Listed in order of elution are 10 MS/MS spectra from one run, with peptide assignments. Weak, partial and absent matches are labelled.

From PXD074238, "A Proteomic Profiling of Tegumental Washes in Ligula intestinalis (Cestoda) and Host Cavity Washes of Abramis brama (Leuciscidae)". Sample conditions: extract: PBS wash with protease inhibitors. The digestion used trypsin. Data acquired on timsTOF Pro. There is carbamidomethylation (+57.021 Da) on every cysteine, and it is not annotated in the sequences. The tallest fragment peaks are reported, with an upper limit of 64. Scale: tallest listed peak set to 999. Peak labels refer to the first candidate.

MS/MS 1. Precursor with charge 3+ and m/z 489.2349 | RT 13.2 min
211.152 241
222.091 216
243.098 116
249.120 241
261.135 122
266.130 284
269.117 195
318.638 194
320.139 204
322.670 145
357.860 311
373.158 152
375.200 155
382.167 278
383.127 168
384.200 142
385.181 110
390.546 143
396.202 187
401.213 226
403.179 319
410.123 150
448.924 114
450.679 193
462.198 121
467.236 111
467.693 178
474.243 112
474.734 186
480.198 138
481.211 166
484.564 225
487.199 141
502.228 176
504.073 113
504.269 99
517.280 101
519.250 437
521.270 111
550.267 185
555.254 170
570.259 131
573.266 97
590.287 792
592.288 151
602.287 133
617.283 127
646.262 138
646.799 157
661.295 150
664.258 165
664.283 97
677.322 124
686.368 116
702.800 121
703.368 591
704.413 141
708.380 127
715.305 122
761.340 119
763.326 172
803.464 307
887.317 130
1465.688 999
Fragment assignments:
519.250 → y5
590.287 → y6
703.368 → y7
550.267 → y10^2+
664.258 → b5
763.326 → b6
382.167 → b6^2+
502.228 → y5-17
487.199 → b4-17
373.158 → b6-18^2+
1465.688 → parent
403.179 → internal HQH
Peptide candidates:
  THQHCVLAGDTAR (prob. 90%)
Modifications: only the fixed ones
Precursor error: -4.3 ppm
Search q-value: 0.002

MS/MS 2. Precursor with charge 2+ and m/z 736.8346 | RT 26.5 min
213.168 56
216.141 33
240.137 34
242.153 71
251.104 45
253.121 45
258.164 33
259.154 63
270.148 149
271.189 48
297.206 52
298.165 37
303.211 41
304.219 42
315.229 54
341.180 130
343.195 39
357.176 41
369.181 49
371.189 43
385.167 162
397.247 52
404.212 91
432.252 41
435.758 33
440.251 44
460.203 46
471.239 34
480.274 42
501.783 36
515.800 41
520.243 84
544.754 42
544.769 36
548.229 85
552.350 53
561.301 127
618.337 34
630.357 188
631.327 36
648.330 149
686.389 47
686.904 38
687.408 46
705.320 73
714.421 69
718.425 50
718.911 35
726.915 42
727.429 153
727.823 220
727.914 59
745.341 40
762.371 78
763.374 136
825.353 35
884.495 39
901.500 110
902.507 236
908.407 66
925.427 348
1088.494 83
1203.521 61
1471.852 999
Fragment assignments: nothing assigned
Peptide candidates: no confident match

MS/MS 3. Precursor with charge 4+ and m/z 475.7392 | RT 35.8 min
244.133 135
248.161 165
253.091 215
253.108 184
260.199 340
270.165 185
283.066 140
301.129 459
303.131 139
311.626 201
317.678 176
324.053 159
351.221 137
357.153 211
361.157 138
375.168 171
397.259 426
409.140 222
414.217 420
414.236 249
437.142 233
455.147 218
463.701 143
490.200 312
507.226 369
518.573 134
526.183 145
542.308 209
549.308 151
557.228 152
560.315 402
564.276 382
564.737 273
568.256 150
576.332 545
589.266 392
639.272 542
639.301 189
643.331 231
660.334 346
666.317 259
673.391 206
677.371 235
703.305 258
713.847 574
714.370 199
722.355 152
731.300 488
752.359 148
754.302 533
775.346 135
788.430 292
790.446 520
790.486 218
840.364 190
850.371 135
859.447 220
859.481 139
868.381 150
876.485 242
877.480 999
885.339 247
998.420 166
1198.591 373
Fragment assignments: nothing assigned
Peptide candidates: no confident match

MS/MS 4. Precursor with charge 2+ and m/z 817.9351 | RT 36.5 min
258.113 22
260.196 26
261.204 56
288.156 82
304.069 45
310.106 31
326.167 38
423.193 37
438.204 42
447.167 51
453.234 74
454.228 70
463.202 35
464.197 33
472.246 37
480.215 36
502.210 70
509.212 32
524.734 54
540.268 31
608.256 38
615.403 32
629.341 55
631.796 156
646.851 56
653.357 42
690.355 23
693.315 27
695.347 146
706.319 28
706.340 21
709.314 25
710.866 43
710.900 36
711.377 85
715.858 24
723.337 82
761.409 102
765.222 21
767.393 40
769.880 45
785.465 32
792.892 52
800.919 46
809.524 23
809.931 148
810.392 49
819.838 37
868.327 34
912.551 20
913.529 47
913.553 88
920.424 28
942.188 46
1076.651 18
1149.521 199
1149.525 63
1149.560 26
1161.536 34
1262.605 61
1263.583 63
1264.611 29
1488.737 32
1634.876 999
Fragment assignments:
260.196 → y2
615.403 → y5
912.551 → y8
646.851 → y11^2+
710.866 → y12^2+
761.409 → y13^2+
472.246 → b4
723.337 → b6
1149.521 → b10
1262.605 → b11
631.796 → b11^2+
326.167 → b3-17
454.228 → b4-18
706.319 → b6-17
695.347 → a6
1634.876 → parent
509.212 → internal QENH
540.268 → internal PEAEL
653.357 → internal PEAELI
Peptide candidates:
  LTQENHPEAELILK (prob. 85%)
Modifications: none
Precursor error: -7.3 ppm
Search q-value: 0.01

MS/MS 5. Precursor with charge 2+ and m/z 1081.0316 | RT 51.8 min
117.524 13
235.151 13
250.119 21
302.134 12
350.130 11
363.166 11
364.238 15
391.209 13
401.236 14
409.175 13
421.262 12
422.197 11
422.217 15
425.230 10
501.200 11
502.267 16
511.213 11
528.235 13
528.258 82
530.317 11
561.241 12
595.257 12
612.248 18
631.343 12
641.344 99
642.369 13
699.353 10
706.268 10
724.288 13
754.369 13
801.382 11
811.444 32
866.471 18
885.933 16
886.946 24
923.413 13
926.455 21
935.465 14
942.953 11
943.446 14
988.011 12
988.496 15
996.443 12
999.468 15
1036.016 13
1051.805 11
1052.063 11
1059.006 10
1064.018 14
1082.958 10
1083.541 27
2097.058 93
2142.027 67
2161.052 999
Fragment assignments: nothing assigned
Peptide candidates: no reliable match

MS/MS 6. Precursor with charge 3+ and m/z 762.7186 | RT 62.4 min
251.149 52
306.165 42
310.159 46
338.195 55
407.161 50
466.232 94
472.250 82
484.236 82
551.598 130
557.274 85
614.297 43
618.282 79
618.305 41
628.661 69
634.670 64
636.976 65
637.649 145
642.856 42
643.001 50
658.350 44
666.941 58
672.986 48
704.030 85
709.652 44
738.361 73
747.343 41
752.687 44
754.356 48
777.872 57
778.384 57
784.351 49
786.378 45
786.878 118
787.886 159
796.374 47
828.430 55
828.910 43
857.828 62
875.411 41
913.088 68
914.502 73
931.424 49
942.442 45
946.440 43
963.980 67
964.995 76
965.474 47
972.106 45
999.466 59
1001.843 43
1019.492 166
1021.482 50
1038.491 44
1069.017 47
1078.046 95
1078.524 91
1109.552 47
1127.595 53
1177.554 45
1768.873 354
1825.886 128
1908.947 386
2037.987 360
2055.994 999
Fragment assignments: nothing assigned
Peptide candidates: no confident match

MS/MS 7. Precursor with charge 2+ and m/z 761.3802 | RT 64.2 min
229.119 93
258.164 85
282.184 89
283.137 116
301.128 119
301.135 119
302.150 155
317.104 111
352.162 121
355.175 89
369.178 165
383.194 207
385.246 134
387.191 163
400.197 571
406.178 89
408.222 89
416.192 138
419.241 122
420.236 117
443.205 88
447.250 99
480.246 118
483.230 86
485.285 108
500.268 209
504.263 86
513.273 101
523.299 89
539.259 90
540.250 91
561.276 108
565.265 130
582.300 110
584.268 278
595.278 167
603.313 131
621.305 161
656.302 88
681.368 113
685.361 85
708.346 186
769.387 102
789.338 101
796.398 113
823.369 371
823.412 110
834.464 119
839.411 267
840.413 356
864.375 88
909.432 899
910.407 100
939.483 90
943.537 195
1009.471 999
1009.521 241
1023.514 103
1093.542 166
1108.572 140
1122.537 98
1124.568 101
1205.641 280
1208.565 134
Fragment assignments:
419.241 → y3
621.305 → y5
839.411 → y7
1009.521 → y9
1108.572 → y10
1205.641 → y11
603.313 → y11^2+
317.104 → b3
584.268 → b6
Peptide candidates:
  SNDPVAVAFSDMLR (prob. 75%)

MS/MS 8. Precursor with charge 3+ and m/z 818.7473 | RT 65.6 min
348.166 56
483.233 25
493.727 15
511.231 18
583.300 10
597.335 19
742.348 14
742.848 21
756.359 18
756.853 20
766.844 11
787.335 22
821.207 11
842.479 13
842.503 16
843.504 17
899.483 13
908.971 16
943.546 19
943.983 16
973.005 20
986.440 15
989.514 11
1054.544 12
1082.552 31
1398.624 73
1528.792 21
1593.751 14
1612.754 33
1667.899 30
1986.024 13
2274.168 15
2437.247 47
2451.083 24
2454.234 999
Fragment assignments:
986.440 → y8
493.727 → y8^2+
1667.899 → y14
787.335 → b6
Peptide candidates:
  VYTFEM[Oxidation]QIIKAKENYAGNYR (prob. 15%)
  FDTLWQLVEHYSYKADGLLR (prob. 10%)

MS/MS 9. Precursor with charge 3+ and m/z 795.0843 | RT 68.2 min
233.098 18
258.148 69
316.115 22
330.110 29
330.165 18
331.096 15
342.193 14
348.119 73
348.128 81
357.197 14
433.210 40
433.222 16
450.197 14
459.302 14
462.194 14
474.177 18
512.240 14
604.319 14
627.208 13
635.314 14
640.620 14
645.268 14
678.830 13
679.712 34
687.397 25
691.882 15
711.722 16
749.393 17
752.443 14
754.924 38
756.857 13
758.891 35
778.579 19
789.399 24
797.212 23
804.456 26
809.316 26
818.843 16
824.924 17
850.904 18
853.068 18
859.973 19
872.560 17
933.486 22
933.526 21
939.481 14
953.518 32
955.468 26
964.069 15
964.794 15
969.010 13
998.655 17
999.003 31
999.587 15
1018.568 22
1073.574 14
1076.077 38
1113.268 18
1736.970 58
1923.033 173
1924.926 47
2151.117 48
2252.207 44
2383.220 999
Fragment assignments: nothing assigned
Peptide candidates: unassigned

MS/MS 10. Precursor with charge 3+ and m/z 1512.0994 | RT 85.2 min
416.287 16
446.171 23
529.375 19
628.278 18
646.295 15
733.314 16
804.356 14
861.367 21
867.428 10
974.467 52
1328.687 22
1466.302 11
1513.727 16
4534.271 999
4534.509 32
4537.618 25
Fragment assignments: nothing assigned
Peptide candidates: unassigned